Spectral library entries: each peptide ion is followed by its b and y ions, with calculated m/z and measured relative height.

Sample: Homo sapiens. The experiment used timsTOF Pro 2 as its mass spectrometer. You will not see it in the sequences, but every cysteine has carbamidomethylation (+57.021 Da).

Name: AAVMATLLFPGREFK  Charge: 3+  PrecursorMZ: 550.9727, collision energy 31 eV
367.203 (6157) (y6++)
440.737 (7622) (y7++)
444.228 (3840) (b5)
604.345 (6099) (y10++)
636.346 (5244) (y5)
639.864 (9390) (y11++)
658.359 (7012) (b7)
705.384 (5366) (y12++)
733.399 (10000) (y6)
754.918 (8110) (y13++)
880.468 (4695) (y7)
993.552 (6646) (y8)
1106.636 (4817) (y9)
1207.683 (1464) (y10)
1278.720 (5488) (y11)
1409.761 (5977) (y12)

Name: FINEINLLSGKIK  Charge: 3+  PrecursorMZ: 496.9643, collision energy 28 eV
388.292 (4377) (y3)
504.245 (3831) (b4)
617.329 (6616) (b5)
645.429 (7266) (y6)
671.409 (10000) (y12++)
671.890 (4031) (b12++)
844.456 (5820) (b7)
872.556 (5225) (y8)
1101.594 (4775) (b10)

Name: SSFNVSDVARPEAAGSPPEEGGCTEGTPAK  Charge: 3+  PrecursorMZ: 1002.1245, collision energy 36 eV
416.250 (5913) (y4)
473.272 (4226) (y5)
532.262 (5635) (b10++)
535.251 (2583) (b5)
602.314 (5542) (y6)
715.317 (10000) (y14++)
737.310 (3616) (b7)
758.833 (4177) (y15++)
787.344 (3052) (y16++)
788.374 (4507) (b16++)
836.378 (2488) (b8)
836.900 (4131) (b17++)
949.948 (8027) (b19++)
971.428 (4365) (y20++)
977.436 (4038) (y10)
1014.469 (2534) (b20++)
1049.479 (1925) (y21++)
1285.095 (4414) (y26++)
1289.612 (2065) (b12)
1332.574 (4414) (y13)
1342.117 (6011) (y27++)
1345.585 (3708) (b27++)
1360.649 (3145) (b13)
1429.626 (2065) (y14)
1429.630 (469) (b29++)
1575.740 (3286) (b16)

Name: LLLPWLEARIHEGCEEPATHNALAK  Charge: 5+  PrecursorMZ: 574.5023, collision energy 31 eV
218.150 (7988) (y2)
227.175 (6221) (b2)
327.190 (5791) (y6++)
377.714 (7803) (y7++)
402.271 (4084) (y4)
461.759 (6831) (y9++)
516.314 (4023) (y5)
526.280 (6587) (y10++)
590.801 (1769) (y11++)
623.392 (2439) (b5)
653.373 (3416) (y6)
699.328 (6157) (y13++)
736.425 (3416) (b12++)
754.421 (5913) (y7)
763.849 (5913) (y14++)
825.458 (10000) (y8)
888.920 (8657) (y16++)
922.510 (4878) (y9)
1180.596 (7197) (y11)
1397.648 (3660) (y13)

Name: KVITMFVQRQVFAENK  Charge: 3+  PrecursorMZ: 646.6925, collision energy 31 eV
228.171 (4170) (b2)
261.156 (4946) (y2)
341.255 (3816) (b3)
390.198 (3145) (y3)
442.302 (2756) (b4)
461.235 (1766) (y4)
496.270 (4312) (y8++)
552.323 (5830) (b9++)
560.299 (5405) (y9++)
573.343 (4133) (b5)
608.304 (2791) (y5)
616.353 (3745) (b10++)
665.887 (5723) (b11++)
683.367 (4524) (y11++)
720.411 (2227) (b6)
739.421 (3745) (b12++)
748.888 (3145) (y12++)
774.940 (4241) (b13++)
799.411 (5796) (y13++)
819.480 (2191) (b7)
835.431 (778) (y7)
839.461 (4841) (b14++)
855.953 (10000) (y14++)
896.482 (3816) (b15++)
905.488 (5122) (y15++)
1103.639 (3604) (b9)
1119.591 (2932) (y9)
1218.659 (1661) (y10)

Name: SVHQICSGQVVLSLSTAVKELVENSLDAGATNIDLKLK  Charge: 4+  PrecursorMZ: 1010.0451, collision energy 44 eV
452.225 (7861) (b4)
472.792 (10000) (y8++)
499.230 (6206) (b9++)
501.376 (621) (y4)
508.311 (10000) (y9++)
536.822 (7173) (y10++)
548.764 (6274) (b10++)
565.309 (4897) (b5)
572.340 (6968) (y11++)
629.854 (6343) (y12++)
725.340 (621) (b6)
729.487 (6069) (y6)
851.455 (8828) (y16++)
884.457 (6069) (b17++)
944.578 (5933) (y8)
1015.615 (6206) (y9)
1022.052 (5933) (y19++)
1072.636 (7310) (y10)
1096.520 (4138) (b10)
1119.102 (7446) (b21++)
1168.636 (4138) (b22++)
1195.589 (2483) (b11)
1233.157 (5449) (b23++)
1258.700 (5864) (y12)
1290.178 (6968) (b24++)
1333.695 (5239) (b25++)
1547.298 (7104) (b30++)

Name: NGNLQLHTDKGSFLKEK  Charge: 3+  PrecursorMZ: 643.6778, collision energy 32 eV
517.334 (3198) (y4)
561.289 (4294) (b10++)
589.799 (2507) (b11++)
633.315 (5938) (b12++)
645.346 (10000) (y11++)
706.849 (6943) (b13++)
751.435 (2537) (y6)
763.392 (864) (b14++)
808.456 (3948) (y7)
822.459 (2881) (y14++)
827.439 (2018) (b15++)
891.960 (2450) (b16++)